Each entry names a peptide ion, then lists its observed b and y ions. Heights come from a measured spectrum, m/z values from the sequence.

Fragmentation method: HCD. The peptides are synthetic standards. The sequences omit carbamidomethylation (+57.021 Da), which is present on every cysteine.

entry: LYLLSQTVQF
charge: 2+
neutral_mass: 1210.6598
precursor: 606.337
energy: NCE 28
mz: [166.086,277.155,294.145,390.239,393.213,494.261,503.323,590.355,622.320,709.352,718.413,819.461,822.436,918.529,935.520,1046.588]
I: [100,81,94,74,8,8,17,9,5,7,14,26,3,14,4,5]
assignment: ["y1","b2","y2","b3","y3","y4","b4","b5","y5","y6","b6","b7","y7","b8","y8","b9"]

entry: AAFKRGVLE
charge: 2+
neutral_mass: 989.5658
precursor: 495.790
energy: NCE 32
mz: [143.081,148.060,261.145,365.722,422.264,424.753,460.272,573.336,574.346,631.367,701.430,730.436,843.520,848.499,919.536]
I: [38,73,48,12,27,73,64,27,12,11,100,48,27,84,11]
assignment: ["b2","y1","y2","b7++","b8++","y7++","y8++","y5","b5","b6","y6","b7","b8","y7","y8"]

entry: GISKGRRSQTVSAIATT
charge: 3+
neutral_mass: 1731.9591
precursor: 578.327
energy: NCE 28
mz: [120.066,221.113,629.355,664.873,721.415,756.934,807.458]
I: [17,17,1,29,58,100,22]
assignment: ["y1","y2","b12++","b13++","b14++","b15++","b16++"]

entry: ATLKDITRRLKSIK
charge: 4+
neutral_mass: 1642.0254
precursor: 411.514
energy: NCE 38
mz: [147.113,159.113,173.092,260.197,347.229,372.252,410.594,453.293,461.953,475.324,490.987,501.333,524.670,529.298,557.875,615.388,679.436,735.978]
I: [79,2,28,12,14,17,5,22,2,3,18,5,4,2,49,100,74,11]
assignment: ["y1","y4+++","b2","y2","y3","y9+++","y10+++","y11+++","b12+++","y4","y12+++","y8++","y13+++","b5","y9++","y10++","y11++","y12++"]

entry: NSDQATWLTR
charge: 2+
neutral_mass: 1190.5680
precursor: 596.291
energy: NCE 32
mz: [175.119,202.082,276.167,317.109,389.251,438.240,445.168,516.205,575.330,617.253,676.378,747.415,875.473,990.500,1077.532]
I: [19,50,32,19,38,1,7,6,56,1,96,100,60,68,9]
assignment: ["y1","b2","y2","b3","y3","y7++","b4","b5","y4","b6","y5","y6","y7","y8","y9"]

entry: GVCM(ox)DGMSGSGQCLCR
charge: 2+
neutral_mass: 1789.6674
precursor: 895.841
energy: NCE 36
mz: [157.097,175.119,317.128,335.150,448.234,608.264,736.323,793.344,880.376,937.398,1024.430,1212.492]
I: [9,33,62,31,24,37,18,50,38,82,100,6]
assignment: ["b2","y1","b3","y2","y3","y4","y5","y6","y7","y8","y9","y11"]

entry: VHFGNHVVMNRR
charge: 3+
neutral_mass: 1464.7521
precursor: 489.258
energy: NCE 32
mz: [175.119,237.135,346.667,384.203,513.275,541.785,555.267,576.303,615.320,675.372,683.849,692.326]
I: [11,24,3,3,2,30,3,3,100,4,7,1]
assignment: ["y1","b2","b6++","b3","y8++","y9++","b5","y4","y10++","y5","y11++","b6"]

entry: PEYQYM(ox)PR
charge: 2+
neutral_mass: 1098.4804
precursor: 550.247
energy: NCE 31
mz: [175.119,227.103,272.172,390.166,419.207,437.200,582.270,681.288,710.329,828.323,873.392,1002.435]
I: [2,93,18,17,11,2,42,2,37,2,100,45]
assignment: ["y1","b2","y2","b3","y3","y6++","y4","b5","y5","b6","y6","y7"]

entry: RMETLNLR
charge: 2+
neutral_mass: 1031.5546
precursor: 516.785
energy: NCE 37
mz: [175.119,259.623,288.149,288.203,373.187,402.246,417.191,429.729,515.330,518.239,616.378,631.323,745.366,858.450,876.461]
I: [100,1,7,10,1,6,21,1,11,40,33,33,65,13,48]
assignment: ["y1","b4++","b2","y2","b6++","y3","b3","b7++","y4","b4","y5","b5","b6","b7","y7"]

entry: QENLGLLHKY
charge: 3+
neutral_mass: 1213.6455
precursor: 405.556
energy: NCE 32
mz: [182.081,224.121,258.108,280.663,310.176,337.205,365.716,372.151,422.258,447.235,542.257,560.319,673.403,730.425,843.509]
I: [49,9,10,22,100,12,35,17,13,98,6,48,9,47,4]
assignment: ["y1","y3++","b2","y4++","y2","y5++","y6++","b3","y7++","y3","b5","y4","y5","y6","y7"]

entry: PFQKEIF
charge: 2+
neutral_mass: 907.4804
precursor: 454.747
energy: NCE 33
mz: [166.086,245.128,251.145,279.170,315.666,372.208,373.187,501.282,536.308,630.325,664.366,743.409,811.435]
I: [100,49,22,19,40,17,54,32,46,70,23,12,29]
assignment: ["y1","b2","b4++","y2","b5++","b6++","b3","b4","y4","b5","y5","b6","y6"]

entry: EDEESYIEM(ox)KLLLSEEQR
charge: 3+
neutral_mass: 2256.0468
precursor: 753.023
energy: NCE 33
mz: [175.119,245.077,303.178,374.119,432.220,503.162,558.325,561.263,631.842,635.761,648.295,696.364,752.906,761.379,834.437,874.463,877.953,942.475,987.547,1006.996,1115.642]
I: [14,20,25,12,18,3,4,16,8,3,100,7,55,94,16,66,13,11,41,9,12]
assignment: ["y1","b2","y2","b3","y3","b4","y9++","y4","y10++","b10++","y5","y11++","y12++","y6","y13++","y7","y14++","y15++","y8","y16++","y9"]

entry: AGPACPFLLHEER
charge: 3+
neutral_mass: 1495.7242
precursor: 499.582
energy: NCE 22
mz: [129.066,226.119,297.156,520.780,570.263,600.795,636.314,684.840,713.351,1040.552]
I: [23,15,15,85,15,100,62,100,15,8]
assignment: ["b2","b3","b4","y8++","y4","y9++","y10++","y11++","y12++","y8"]